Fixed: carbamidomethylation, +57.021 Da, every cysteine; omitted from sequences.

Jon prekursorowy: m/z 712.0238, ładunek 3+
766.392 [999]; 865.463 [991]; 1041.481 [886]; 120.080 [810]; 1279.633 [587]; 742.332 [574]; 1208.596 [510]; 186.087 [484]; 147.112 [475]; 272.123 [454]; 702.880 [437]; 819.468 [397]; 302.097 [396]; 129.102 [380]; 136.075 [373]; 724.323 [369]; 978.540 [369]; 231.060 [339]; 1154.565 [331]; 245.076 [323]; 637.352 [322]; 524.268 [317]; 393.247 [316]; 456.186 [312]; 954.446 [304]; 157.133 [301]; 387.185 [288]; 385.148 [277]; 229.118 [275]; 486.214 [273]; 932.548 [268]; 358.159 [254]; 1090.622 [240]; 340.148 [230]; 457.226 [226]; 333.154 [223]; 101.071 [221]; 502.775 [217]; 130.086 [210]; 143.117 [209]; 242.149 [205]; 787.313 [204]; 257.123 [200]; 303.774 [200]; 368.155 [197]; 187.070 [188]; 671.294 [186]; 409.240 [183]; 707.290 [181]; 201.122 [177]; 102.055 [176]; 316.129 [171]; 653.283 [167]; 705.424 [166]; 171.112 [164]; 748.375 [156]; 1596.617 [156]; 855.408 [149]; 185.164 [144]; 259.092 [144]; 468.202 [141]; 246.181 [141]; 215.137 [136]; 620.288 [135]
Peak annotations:
- y1 +K, 147.112
- y2 +V, 246.181
- y3 +Y, 409.240
- y4 +D, 524.268
- y5 +L, 637.352
- y6 +E, 766.392
- y7 +V, 865.463
- y8 +I, 978.540
- y10 +N(deam)D, 1208.596
- y11 +A, 1279.633
- b2 +ED, 245.076
- b3 +L, 358.159
- b4 +Q, 486.214
- b6 +GQ, 671.294
- b7 +A, 742.332
- b8 +I, 855.408
- b10 +AN(deam), 1041.481
- y1-H2O, 129.102
- y1-NH3, 130.086
- y6-H2O, 748.375
- b3-H2O, 340.148
- b4-H2O, 468.202
- b6-H2O, 653.283
- b7-H2O, 724.323
- a1, 102.055
- internal QG, 186.087
- internal AN(deam), 187.070
- internal DL-CO, 201.122
- internal DL, 229.118
- internal N(deam)D, 231.060
- internal LQ, 242.149
- internal GQA, 257.123
- internal AN(deam)D, 302.097
- internal DIVE, 457.226
- immonium Q, 101.071
- immonium Y, 136.075
ID: EDLQGQAIAN(deam)DIVELDYVK (near certain)
Calculated mass: 2133.0477 Da
Mass error: +0.9 ppm
Share of listed intensity explained: 63%
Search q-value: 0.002
Protein: Uncharacterized protein LOC116290932 (LOC116290932, A0A6P8HBW4)
Protein positions: 222-240

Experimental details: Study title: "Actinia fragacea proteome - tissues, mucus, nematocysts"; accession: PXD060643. The sample was sourced from Actinia fragacea. Experimental condition: extract: SDT buffer protein extract, trypsin digest. The sample was digested using trypsin. Instrument | Q Exactive HF.